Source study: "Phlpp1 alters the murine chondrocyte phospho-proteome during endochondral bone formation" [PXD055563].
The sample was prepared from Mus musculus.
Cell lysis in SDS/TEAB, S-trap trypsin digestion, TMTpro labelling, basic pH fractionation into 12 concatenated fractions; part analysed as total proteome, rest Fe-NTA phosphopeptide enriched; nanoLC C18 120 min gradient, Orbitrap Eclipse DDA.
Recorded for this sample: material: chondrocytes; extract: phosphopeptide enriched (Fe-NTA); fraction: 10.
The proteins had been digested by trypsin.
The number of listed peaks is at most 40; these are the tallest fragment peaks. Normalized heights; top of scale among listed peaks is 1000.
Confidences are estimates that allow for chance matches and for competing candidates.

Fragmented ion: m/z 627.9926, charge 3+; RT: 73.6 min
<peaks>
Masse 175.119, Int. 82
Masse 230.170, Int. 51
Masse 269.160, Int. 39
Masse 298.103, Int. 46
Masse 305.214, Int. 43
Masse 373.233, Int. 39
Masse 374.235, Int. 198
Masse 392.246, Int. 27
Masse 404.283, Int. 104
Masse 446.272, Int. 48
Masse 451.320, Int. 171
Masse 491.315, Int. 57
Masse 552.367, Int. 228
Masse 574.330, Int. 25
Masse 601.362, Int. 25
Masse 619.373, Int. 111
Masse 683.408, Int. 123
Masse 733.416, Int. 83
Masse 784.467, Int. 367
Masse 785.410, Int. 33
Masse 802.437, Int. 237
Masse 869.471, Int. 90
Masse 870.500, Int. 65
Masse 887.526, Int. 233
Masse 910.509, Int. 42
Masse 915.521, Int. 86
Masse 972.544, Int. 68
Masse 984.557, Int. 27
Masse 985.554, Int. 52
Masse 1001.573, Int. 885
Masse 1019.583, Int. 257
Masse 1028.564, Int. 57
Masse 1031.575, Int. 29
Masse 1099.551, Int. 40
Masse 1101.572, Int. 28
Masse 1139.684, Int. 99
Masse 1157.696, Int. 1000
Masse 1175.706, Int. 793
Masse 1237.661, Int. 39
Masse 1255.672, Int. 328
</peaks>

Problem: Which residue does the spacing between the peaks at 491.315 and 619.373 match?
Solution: The step is 128.058; glutamine (Q) has residue mass 128.059 and matches it.

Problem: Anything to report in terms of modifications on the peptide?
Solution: Yes. Modification list: a TMTpro tag on the N-terminus, phosphorylation on S5 and a TMTpro tag on K11.

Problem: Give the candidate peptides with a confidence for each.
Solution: (tmtpro)-VSQNS(ph)LGEMTK(tmtpro)
Posterior probability: 99%
Other candidates: none close

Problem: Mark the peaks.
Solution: 305.214: cleaved tag, 404.283: b1, 451.320: y1, 491.315: b2, 552.367: y2, 601.362: b3-H2O, 619.373: b3, 683.408: y3, 733.416: b4, 802.437: b5-H3PO4, 869.471: y5, 915.521: b6-H3PO4, 972.544: b7-H3PO4

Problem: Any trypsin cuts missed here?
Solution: Count: 0.

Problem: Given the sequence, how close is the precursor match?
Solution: A theoretical m/z of 627.9927 puts the error at -0.2 ppm.

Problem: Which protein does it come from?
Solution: Kinase D-interacting substrate of 220 kDa (Kidins220, E9Q9B7), residues 881 to 891 (not unique: other genes encoding it, 1).

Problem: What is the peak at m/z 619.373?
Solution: It is b3 at m/z 619.373: the first 3 residues (VSQ), charge 1+.